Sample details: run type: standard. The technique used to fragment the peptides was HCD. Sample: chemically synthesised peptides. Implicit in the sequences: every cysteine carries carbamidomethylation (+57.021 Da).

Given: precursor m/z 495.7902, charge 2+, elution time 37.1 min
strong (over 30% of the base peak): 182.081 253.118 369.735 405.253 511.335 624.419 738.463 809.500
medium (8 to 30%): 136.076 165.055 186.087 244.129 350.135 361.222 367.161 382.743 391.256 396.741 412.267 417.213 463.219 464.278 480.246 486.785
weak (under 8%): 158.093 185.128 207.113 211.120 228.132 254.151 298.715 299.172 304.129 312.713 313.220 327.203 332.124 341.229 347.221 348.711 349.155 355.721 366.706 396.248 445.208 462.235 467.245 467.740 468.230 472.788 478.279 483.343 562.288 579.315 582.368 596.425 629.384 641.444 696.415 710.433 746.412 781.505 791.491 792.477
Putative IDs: {"ARIAVLNAY": 0.99}
Modifications: none; Monoisotopic mass: 989.5658 Da; Observed mass: 989.566 Da; Order not fixed by the main ion series: A1-I3
Ion assignments: immonium Y (136.076); int NA-CO (158.093); y1+ (182.081); int IA (185.128); int NA (186.087); b2-NH3+ (211.120); int LN (228.132); y2+ (253.118); int LNA (299.172); b6++ (312.713); int VLN (327.203); b3+ (341.229); y3-NH3+ (350.135); b7-NH3++ (361.222); y3+ (367.161); b7++ (369.735); b8-H2O++ (396.248); b8-NH3++ (396.741); b8++ (405.253); b4+ (412.267); y4-H2O+ (462.235); y4-NH3+ (463.219); y4+ (480.246); a5+ (483.343); p-H2O++ (486.785); b5+ (511.335); y5-NH3+ (562.288); y5+ (579.315); a6+ (596.425); b6+ (624.419); b7+ (738.463); y7-NH3+ (746.412); a8+ (781.505); b8-H2O+ (791.491); b8-NH3+ (792.477); b8+ (809.500)